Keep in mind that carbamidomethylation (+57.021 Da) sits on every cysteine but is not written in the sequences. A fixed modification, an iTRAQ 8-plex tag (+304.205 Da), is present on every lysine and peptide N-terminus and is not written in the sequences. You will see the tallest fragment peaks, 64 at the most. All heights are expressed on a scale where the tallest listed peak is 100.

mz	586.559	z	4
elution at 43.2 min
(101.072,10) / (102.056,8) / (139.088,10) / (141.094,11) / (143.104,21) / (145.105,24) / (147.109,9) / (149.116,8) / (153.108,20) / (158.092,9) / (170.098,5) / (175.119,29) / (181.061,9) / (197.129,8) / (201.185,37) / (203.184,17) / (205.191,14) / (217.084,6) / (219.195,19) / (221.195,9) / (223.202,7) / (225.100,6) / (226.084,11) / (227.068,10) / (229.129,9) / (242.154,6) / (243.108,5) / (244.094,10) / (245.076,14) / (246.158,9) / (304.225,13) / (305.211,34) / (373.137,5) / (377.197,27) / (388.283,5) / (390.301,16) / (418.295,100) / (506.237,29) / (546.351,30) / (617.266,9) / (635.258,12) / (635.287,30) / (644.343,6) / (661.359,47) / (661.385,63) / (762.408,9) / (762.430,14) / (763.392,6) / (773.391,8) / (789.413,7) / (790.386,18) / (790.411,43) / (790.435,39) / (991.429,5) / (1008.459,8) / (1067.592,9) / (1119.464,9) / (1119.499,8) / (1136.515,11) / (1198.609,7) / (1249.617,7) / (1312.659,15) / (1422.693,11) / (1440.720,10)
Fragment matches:
* 175.12 = y1
* 246.16 = y2
* 377.20 = y3
* 506.24 = y4
* 635.29 = y5
* 1067.59 = y6
* 1198.61 = y7
* 1312.66 = y8
* 1440.72 = y9
* 418.30 = b1
* 546.35 = b2
* 661.39 = b3
* 790.44 = b4
* 158.09 = y1-17
* 229.13 = y2-17
* 617.27 = y5-18
* 1422.69 = y9-18
* 773.39 = b4-17
* 390.30 = a1
* 762.43 = a4
* 217.08 = internal-DE-28
* 227.07 = internal-DE-18
* 243.11 = internal-QN
* 244.09 = internal-QD
* 245.08 = internal-DE
* 373.14 = internal-QDE
* 101.07 = imm(Q)
* 102.06 = imm(E)
* 305.21 = tag ion
Top candidate: LQDEIQNMKEEMAR
Match probability: 99%
Alternative assignments: none found
Theoretical neutral mass: 2342.2184 Da; Matched intensity: 55%; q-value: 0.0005; Species: Felis catus; Observed mass: 2342.207 Da

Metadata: Organism(s): Felis catus. Protease used: trypsin. Run on TripleTOF 5600.